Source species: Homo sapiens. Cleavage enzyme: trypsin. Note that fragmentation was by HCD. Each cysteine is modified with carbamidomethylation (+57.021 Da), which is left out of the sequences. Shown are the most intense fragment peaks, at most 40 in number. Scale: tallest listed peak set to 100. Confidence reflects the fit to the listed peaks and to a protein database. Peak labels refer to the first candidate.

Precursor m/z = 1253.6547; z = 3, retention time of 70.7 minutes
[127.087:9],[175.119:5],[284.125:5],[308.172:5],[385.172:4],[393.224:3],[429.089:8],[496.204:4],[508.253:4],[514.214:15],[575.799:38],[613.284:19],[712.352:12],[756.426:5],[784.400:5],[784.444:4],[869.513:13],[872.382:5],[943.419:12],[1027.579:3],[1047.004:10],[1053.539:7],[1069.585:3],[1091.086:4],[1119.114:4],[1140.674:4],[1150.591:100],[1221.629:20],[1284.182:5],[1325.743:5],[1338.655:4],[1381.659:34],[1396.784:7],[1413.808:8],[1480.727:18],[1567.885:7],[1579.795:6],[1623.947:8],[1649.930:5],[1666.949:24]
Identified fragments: 175.119 -> y_1, 284.125 -> internal-PAD, 385.172 -> internal-PADT, 393.224 -> y_3, 508.253 -> y_4, 514.214 -> internal-PADTE, 575.799 -> y_10²⁺, 613.284 -> internal-PADTEV, 756.426 -> b_7, 784.400 -> y_6, 784.444 -> b_15²⁺, 869.513 -> b_8, 1027.579 -> b_10, 1047.004 -> y_19²⁺, 1053.539 -> y_9, 1140.674 -> b_11, 1150.591 -> y_10, 1221.629 -> y_11, 1325.743 -> b_13, 1381.659 -> y_12, 1396.784 -> b_14, 1480.727 -> y_13, 1567.885 -> b_15, 1579.795 -> y_14, 1649.930 -> b_16-NH3, 1666.949 -> b_16
Likeliest peptide: KQSLGELIGTLNAAK[Carbamyl]VPADTEVVCAPPTAYIDFAR
Estimated probability: 0.99
Modified residues: carbamylation on K15; Elemental formula: C166H268N44O53S; Precursor mass error: +2.0 ppm; Matched intensity: 80%; Bond coverage: 18 of 34; From protein: Triosephosphate isomerase (TPI1, P60174); Protein's organism: Homo sapiens